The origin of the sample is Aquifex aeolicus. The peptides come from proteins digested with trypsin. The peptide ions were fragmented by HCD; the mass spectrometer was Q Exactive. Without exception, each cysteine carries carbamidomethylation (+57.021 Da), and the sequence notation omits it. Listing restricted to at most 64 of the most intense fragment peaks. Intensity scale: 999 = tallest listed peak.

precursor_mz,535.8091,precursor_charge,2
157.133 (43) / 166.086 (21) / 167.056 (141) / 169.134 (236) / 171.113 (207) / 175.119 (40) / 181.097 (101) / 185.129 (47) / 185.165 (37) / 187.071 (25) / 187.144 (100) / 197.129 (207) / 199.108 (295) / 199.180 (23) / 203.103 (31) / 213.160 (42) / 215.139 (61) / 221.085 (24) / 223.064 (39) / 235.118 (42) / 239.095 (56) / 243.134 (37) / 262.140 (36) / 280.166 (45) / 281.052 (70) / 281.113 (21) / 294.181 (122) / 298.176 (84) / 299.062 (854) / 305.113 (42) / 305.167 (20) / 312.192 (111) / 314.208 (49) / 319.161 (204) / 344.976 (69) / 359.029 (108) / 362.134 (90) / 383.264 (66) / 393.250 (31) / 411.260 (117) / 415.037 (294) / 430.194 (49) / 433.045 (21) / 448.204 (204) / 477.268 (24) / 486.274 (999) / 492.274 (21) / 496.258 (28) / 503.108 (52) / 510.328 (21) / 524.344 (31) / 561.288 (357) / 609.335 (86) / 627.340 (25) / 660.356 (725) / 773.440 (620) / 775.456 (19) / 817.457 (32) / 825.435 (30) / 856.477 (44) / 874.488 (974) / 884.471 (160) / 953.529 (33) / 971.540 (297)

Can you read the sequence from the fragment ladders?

The precursor at m/z 535.8091 with charge 2+ has a neutral mass of 1069.604 Da.

y-ion series, C-terminus onward, starting at 19.018 (water plus a proton):
y2 262.140: +243.122 = a gap, perhaps D + K, or R + S
y3 319.161: +57.021 = G
y4 448.204: +129.043 = E
y5 561.288: +113.084 = L/I
y6 660.356: +99.068 = V
y7 773.440: +113.084 = L/I
y8 874.488: +101.048 = T
y9 971.540: +97.052 = P
Remainder from the last y ion to MH+: 99.07 = V

b ladder from the N-terminus, baseline proton = 1.007:
b2 197.129: +196.122 = a gap, perhaps P + V
b3 298.176: +101.047 = T
b4 411.260: +113.084 = L/I
b5 510.328: +99.068 = V

Partial sequence: VPTLVLEG<243.122>. Leu and Ile weigh the same, so both are written L.

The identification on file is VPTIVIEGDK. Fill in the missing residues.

243.122 Da is DK, whose residues add up to 243.122.
The peptide's calculated mass is 1069.602 Da.

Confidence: 0.99
Matched peaks: {"169.134": "a2", "171.113": "PT-CO internal", "181.097": "PT-H2O internal", "185.165": "IV-CO internal", "187.071": "EG internal", "187.144": "TI-CO internal", "197.129": "b2", "199.108": "PT internal", "213.160": "IV internal", "215.139": "TI internal", "243.134": "IE internal", "262.140": "y2", "280.166": "b3-H2O", "294.181": "PTI-H2O internal", "298.176": "b3", "312.192": "PTI internal", "314.208": "TIV internal", "319.161": "y3", "383.264": "a4", "393.250": "b4-H2O", "411.260": "b4", "430.194": "y4-H2O", "448.204": "y4", "477.268": "y9-H2O²⁺", "486.274": "y9²⁺", "510.328": "b5", "524.344": "PTIVI internal", "561.288": "y5", "660.356": "y6", "773.440": "y7", "856.477": "y8-H2O", "874.488": "y8", "953.529": "y9-H2O", "971.540": "y9"}